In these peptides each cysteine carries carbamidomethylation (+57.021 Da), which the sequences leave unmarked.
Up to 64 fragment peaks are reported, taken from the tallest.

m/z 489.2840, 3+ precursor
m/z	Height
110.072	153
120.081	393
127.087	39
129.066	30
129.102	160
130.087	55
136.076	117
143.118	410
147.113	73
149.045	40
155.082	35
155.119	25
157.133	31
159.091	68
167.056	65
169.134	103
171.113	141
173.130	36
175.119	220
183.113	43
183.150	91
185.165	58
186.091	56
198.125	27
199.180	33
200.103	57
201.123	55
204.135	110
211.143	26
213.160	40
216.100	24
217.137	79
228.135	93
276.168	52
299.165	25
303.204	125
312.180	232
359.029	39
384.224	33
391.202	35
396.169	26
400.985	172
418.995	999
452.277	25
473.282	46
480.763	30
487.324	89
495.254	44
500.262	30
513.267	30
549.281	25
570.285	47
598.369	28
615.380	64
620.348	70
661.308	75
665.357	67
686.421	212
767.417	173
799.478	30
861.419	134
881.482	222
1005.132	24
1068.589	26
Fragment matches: y(1)-H2O (129.10) | y(1)-NH3 (130.09) | a(2) (143.12) | y(1) (147.11) | b(2) (171.11) | y(2) (204.14) | b(3) (228.14) | y(3) (303.20) | internal IAQA (384.22) | y(5) (487.32) | b(6)-H2O (495.25) | b(6) (513.27) | b(7) (570.29) | y(6) (615.38) | y(7) (686.42)
Proposed sequence: AVGAVN(deam)GPIAQAIVGK (98%)
Mods: deamidation on N6; Elemental formula: C65H112N18O20; Monoisotopic mass: 1464.8300 Da; Intensity explained: 27%; Cleavages seen: 10 of 15; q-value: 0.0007; From protein: Enolase (eno, A0A157H380); Taxon: Enterobacter cloacae

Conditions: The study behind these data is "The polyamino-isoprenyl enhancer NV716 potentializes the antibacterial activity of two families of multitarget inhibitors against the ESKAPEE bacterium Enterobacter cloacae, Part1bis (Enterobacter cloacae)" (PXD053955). The sample derives from Enterobacter cloacae. Experimental condition: strain: ATCC 23355; material: cell lysate; extract: streptavidin enrichment of click-labelled proteins. Enzyme used for proteolysis: trypsin. MS/MS acquired on Q Exactive Plus. Fragment peaks have been charge-reduced to 1+ wherever their charge could be determined.